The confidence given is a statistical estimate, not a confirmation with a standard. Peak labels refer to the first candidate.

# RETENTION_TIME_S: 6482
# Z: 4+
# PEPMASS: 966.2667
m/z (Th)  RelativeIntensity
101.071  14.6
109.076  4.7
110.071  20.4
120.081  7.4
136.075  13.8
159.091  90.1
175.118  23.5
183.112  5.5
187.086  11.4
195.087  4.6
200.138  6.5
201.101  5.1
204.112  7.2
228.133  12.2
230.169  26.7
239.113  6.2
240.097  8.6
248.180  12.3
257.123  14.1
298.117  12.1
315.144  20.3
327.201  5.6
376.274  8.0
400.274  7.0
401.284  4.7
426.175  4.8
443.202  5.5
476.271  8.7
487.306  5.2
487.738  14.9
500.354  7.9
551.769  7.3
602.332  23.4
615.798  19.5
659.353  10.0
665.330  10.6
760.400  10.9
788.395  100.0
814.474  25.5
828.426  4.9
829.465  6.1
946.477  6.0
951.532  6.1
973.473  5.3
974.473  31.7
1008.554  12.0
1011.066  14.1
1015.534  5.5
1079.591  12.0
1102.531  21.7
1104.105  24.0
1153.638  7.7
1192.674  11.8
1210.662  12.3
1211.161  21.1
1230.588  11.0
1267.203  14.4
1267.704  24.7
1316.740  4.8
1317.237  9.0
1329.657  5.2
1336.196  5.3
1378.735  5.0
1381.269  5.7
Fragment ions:
m/z 175.118: y1 +R
m/z 401.284: y3 +LI
m/z 500.354: y4 +V
m/z 814.474: y7 +GQE
m/z 951.532: y8 +H
m/z 476.271: y8++
m/z 1008.554: y9 +G
m/z 1079.591: y10 +A
m/z 1192.674: y11 +I
m/z 1378.735: y13 +AD
m/z 1011.066: y17++
m/z 1104.105: y18++ +W
m/z 1153.638: y19++ +V
m/z 1210.662: y20++ +N
m/z 1267.203: y21++ +L
m/z 1316.740: y22++ +V
m/z 400.274: b2 +[TMT6plex]-GL
m/z 487.306: b3 +S
m/z 602.332: b4 +D
m/z 659.353: b5 +G
m/z 788.395: b6 +E
m/z 974.473: b7 +W
m/z 1102.531: b8 +Q
m/z 1230.588: b9 +Q
m/z 1329.657: b10 +V
m/z 760.400: a6
m/z 946.477: a7
m/z 195.087: int. GH
m/z 200.138: int. QV-CO
m/z 228.133: int. QV
m/z 257.123: int. QQ
m/z 315.144: int. WQ
m/z 327.201: int. VLN
m/z 443.202: int. WQQ
m/z 101.071: imm. Q
m/z 110.071: imm. H
m/z 159.091: imm. W
m/z 230.169: whole tag
m/z 1211.161: y20++ isotope
m/z 1267.704: y21++ isotope
m/z 1317.237: y22++ isotope
Putative peptide: [TMT6plex]-GLSDGEWQQVLNVWGK[TMT6plex]VEADIAGHGQEVLIR
Estimated confidence: almost certain
Mods: a TMT 6/10/11-plex tag on the N-terminus and a TMT 6/10/11-plex tag on K16 | Molecular formula: C167[13C]8H275N45[15N]2O51 | Precursor error: -5.2 ppm | Cleavages seen: 22 of 30 | From protein: Myoglobin (MB, P68082) | Residues: 2-32 | Taxon: Equus caballus | Neutral mass: 3861.038 Da | Residues whose order the peaks leave open: G1-L2, G15-E18, A19-D20, G25-E27

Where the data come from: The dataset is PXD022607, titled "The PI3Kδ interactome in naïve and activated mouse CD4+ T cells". The sample was obtained from Mus musculus. The sample: material: CD4+ T cell blasts; extract: streptavidin affinity purification; mixed: p110δ-AviTag vs control pull-down, unstimulated vs TCR-stimulated. The proteins were cleaved with trypsin. Recorded with HCD fragmentation (instrument: Q Exactive Plus).